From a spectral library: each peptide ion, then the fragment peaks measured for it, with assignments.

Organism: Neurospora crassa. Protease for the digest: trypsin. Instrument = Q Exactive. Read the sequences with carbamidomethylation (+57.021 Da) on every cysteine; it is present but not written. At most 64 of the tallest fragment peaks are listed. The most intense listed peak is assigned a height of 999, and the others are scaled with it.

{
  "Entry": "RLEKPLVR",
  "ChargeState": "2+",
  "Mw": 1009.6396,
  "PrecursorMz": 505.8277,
  "mz_values": [101.071,110.072,112.087,115.087,120.081,129.102,130.086,136.076,140.082,141.102,145.097,147.113,157.109,157.134,158.093,166.061,169.097,175.119,183.149,197.128,209.140,211.145,216.134,218.149,225.098,225.171,226.120,234.145,237.135,249.160,257.160,284.103,288.120,289.187,299.138,301.128,315.203,331.160,348.188,355.240,390.209,399.236,404.771,434.250,446.183,447.257,464.194,467.301,483.290,484.325,488.803,497.315,527.327,580.345,612.421,709.468,741.464,791.510,808.532,836.539,837.530,854.547,936.431,951.589],
  "intensity_values": [127,999,187,130,141,898,219,659,40,41,43,313,139,107,115,87,45,759,118,97,118,70,81,101,122,76,45,205,73,154,70,76,139,103,43,253,79,85,157,107,41,105,159,84,44,140,107,40,47,163,126,575,44,194,185,71,112,41,223,95,42,261,81,74],
  "assignment": ["","","immonium R-NH3","","","","","","","","","","y1-H2O","","y1-NH3","","","y1","","","","","","","","","","","","","y2-NH3","","","","","","","","","","","b3","","","","","","y4-NH3","","y4","","precursor-NH3++","b4","","y5","","y6","","","b7","","y7","",""]
}
Conf.: 99%

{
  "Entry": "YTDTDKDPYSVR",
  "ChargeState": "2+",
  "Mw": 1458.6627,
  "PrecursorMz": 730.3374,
  "mz_values": [110.071,116.071,129.102,136.076,147.112,158.093,171.076,175.119,189.086,192.102,199.071,202.086,217.082,226.119,237.123,244.128,247.107,265.118,274.187,314.096,332.110,344.195,348.155,359.155,361.218,362.133,380.144,414.245,460.203,463.182,517.274,524.283,540.767,575.227,589.269,596.217,598.281,604.305,621.335,648.803,706.293,736.363,821.324,839.331,864.460,865.452,979.471,1080.516,1195.539],
  "intensity_values": [38,11,145,280,15,13,13,132,16,145,16,11,63,52,154,18,17,65,13,11,11,12,13,12,19,51,37,32,31,10,17,19,46,16,12,13,39,47,999,57,11,123,30,37,81,35,59,40,48],
  "assignment": ["","","","immonium Y","","y1-NH3","","y1","int TD-CO","","int TD-H2O","","int TD","","a2","int DK","b2-H2O","b2","y2","int DTD-H2O","int DTD","y3-NH3","int PYS","int DKD","y3","b3-H2O","b3","","int DTDK","b4-H2O","","y4","y9++","","y10-H2O++","b5","y10++","y5-NH3","y5","y11++","b6-H2O","y6","b7-H2O","b7","y7","","y8","y9","y10"]
}
Conf.: 99%

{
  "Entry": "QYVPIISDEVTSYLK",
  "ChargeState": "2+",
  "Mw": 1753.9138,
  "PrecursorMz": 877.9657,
  "mz_values": [101.071,102.055,110.071,120.081,129.066,129.102,130.086,136.076,143.118,147.113,171.113,175.119,183.114,183.149,184.073,187.144,197.128,199.180,201.124,202.086,211.144,212.103,215.139,219.112,222.124,228.135,240.098,246.123,247.107,260.197,264.134,268.129,274.118,275.099,292.129,297.119,299.171,324.227,327.129,332.108,346.175,348.188,373.187,374.169,378.129,382.209,391.197,431.177,445.193,461.272,510.292,526.291,544.261,611.342,637.323,655.330,710.413,754.397,839.449,954.479,1041.508,1154.588,1270.701,1364.725],
  "intensity_values": [92,80,110,254,145,235,89,369,134,178,68,116,76,689,77,108,78,74,101,63,461,92,137,89,72,66,112,274,474,90,999,196,629,215,887,104,96,124,113,63,67,149,287,202,104,120,712,64,78,102,111,82,63,205,71,144,94,122,110,71,265,249,104,305],
  "assignment": ["a1","immonium E","","","","y1-H2O","y1-NH3","immonium Y","","y1","","","int IS-H2O","int PI-CO","","","int VP","","int IS","","int PI","","","","","","","","","y2","a2","","b2-H2O","b2-NH3","b2","","","int PII","","int SDE","","","b3-H2O","b3-NH3","","","b3","int SDEV","int ISDE","","y4","","","y5","","int PIISDE","y6","","y7","y8","y9","y10","","y12"]
}
Conf.: 99%

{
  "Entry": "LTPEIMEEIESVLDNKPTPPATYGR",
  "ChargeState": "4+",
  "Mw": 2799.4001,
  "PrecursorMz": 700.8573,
  "mz_values": [102.055,104.053,110.072,120.081,129.102,136.076,142.123,152.107,159.092,159.113,169.134,175.119,183.149,184.074,185.165,187.108,187.144,197.129,199.071,199.108,201.123,209.092,215.139,217.137,226.118,227.102,229.118,243.145,259.092,261.090,298.140,312.157,323.135,332.674,340.188,341.148,343.161,381.200,390.133,395.199,436.220,454.229,471.222,496.249,503.217,556.273,567.288,600.270,658.831,664.341,669.358,715.375,729.311,744.363,761.394,808.427,842.397,862.438,872.942,915.466,925.429,941.481,943.451,959.493],
  "intensity_values": [195,65,88,177,437,116,136,77,118,103,73,106,57,91,49,71,302,56,69,146,56,71,236,72,205,400,79,120,57,59,53,47,151,90,267,66,68,344,85,49,84,50,83,97,58,52,119,135,48,450,71,117,275,48,394,88,102,75,58,95,51,90,77,999],
  "assignment": ["immonium E","immonium M","","","","immonium Y","","","","int SV-CO","","y1","","","","int SV","a2","b2-H2O","","int TP","int LD-CO","int PE-H2O","b2","","","int PE","int LD","int NK","int EE","int ME","","","","y6++","int PEI","","int LDN","y7++","int MEE","y3","","","","y4","int EIME","","y5","int PEIME","y12++","y6","","y13++","int PEIMEE","y7-NH3","y7","y15++","","y8","y16++","","b8-H2O","y9-H2O","b8","y9"]
}
Conf.: 99%

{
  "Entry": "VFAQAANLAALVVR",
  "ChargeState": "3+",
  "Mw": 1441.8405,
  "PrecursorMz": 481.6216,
  "mz_values": [101.071,102.055,110.071,115.087,116.071,120.081,129.102,136.076,143.082,147.113,157.133,158.092,159.092,171.149,173.129,175.119,183.076,183.113,184.074,185.128,185.165,186.087,191.118,199.144,199.180,200.103,200.139,201.123,213.160,219.114,219.149,247.143,256.165,257.125,257.161,271.139,274.188,284.196,318.180,325.186,347.171,353.181,355.232,356.229,370.207,373.256,418.206,446.238,472.251,486.339,500.249,517.275,557.376,588.313,621.348,628.413,685.331,702.357,735.394,741.497,815.438,855.533,926.569,997.604],
  "intensity_values": [82,63,155,84,61,663,155,154,59,83,118,64,36,57,76,559,36,34,147,158,97,68,60,57,122,164,65,71,86,52,314,195,71,66,172,117,209,114,65,34,70,58,64,70,60,418,77,88,35,436,60,138,999,91,34,645,110,171,209,95,67,99,35,75],
  "assignment": ["immonium Q","","","int AA-CO","","immonium F","","","int AA","","int LA-CO","y1-NH3","","int VV-CO","","y1","","","","int LA","int LV-CO","int AN","int FA-CO","int VV","","int AQ","","","int LV","int FA","a2","b2","int LAA","int AAN","y2-NH3","int AQA","y2","int ALV","b3","","int FAQ","","int AALV","y3-NH3","int AANL","y3","int FAQA","b4","","y4","b5-NH3","b5","y5","b6","","y6","b7-NH3","b7","","y7","b8","y8","y9","y10"]
}
Conf.: 99%

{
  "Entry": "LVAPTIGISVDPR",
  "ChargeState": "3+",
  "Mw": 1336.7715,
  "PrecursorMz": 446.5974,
  "mz_values": [110.071,112.087,120.081,129.102,130.086,136.076,141.102,143.118,147.113,158.092,159.091,159.113,169.097,171.113,175.119,181.097,183.149,185.165,187.107,191.119,199.107,201.123,213.160,219.112,226.670,229.118,232.652,240.667,252.134,254.160,255.145,270.143,272.171,275.195,284.196,289.193,294.181,310.173,312.190,331.739,369.212,454.301,464.288,480.327,482.299,573.295,672.398,690.460,743.398,836.489,933.539],
  "intensity_values": [21,10,64,55,26,72,29,75,34,17,11,79,33,51,178,68,20,102,31,37,43,75,84,21,23,12,11,27,61,31,52,23,999,29,59,13,37,29,10,21,33,13,41,36,40,73,11,19,32,23,31],
  "assignment": ["","immonium R-NH3","","","","","int AP-CO","int VA-CO","","y1-NH3","","int SV-CO","int AP","int VA","y1","int PT-H2O","","a2","int SV","","int PT","int IS","b2","","","","","","int APT-H2O","y2-H2O","y2-NH3","int APT","y2","","b3","","int PTI-H2O","","int PTI","","int VAPT","a5","b5-H2O","","b5","y5","","","y7","",""]
}
Conf.: 99%